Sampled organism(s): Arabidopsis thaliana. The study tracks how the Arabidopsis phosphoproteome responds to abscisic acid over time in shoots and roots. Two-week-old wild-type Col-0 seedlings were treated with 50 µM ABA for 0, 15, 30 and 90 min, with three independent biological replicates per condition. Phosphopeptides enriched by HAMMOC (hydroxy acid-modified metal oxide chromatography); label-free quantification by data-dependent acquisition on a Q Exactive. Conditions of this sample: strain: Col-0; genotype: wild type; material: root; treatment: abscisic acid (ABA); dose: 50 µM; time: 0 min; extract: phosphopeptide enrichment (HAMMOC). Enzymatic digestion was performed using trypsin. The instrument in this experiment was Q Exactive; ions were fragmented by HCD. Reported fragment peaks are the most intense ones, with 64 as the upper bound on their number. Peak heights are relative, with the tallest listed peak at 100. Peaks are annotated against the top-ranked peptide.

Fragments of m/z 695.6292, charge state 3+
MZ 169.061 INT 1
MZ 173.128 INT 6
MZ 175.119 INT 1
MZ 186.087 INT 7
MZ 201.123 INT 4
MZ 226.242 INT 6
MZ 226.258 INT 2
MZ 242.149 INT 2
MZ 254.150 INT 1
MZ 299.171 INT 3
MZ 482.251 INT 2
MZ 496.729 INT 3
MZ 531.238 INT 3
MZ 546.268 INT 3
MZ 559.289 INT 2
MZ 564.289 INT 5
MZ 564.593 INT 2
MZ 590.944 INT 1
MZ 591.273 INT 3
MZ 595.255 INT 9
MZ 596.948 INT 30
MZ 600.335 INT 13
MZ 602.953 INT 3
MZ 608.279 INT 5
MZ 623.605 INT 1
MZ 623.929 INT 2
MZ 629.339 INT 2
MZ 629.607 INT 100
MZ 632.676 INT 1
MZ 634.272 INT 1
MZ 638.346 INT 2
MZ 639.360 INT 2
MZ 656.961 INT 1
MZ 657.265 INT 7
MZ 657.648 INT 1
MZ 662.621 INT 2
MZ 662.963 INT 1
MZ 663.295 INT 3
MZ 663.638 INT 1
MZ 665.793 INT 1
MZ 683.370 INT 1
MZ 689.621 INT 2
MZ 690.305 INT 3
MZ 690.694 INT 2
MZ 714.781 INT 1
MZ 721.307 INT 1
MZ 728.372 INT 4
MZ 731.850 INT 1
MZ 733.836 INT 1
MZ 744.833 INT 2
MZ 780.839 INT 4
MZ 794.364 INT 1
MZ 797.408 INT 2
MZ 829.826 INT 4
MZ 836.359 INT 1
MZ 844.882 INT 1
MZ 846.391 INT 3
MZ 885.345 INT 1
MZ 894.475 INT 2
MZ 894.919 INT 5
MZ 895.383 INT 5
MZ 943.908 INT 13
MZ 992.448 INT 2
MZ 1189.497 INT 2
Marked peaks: 175.119 is y(1); 629.339 is y(5); 992.448 is y(8); 496.729 is y(8)++; 657.265 is y(11)++; 714.781 is y(12)++; 829.826 is y(14)++; 186.087 is b(2); 299.171 is b(3); 894.475 is y(8)-H3PO4; 531.238 is y(9)-H3PO4++; 608.279 is y(11)-H3PO4++; 665.793 is y(12)-H3PO4++; 780.839 is y(14)-H3PO4++; 885.345 is y(15)-NH3++; 169.061 is b(2)-NH3; 662.963 is prec-H3PO4+++; 689.621 is prec-H2O+++; 663.295 is prec-H3PO4+++ M+1
Match: ANLQTEDPGS(+79.97)PVS(+79.97)PKNDR (confidence 99%)
Formula: C79H131N25O37P2 | Theoretical neutral mass: 2083.8613 Da | Error: +2.1 ppm | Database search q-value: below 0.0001 | Observed mass: 2083.866 Da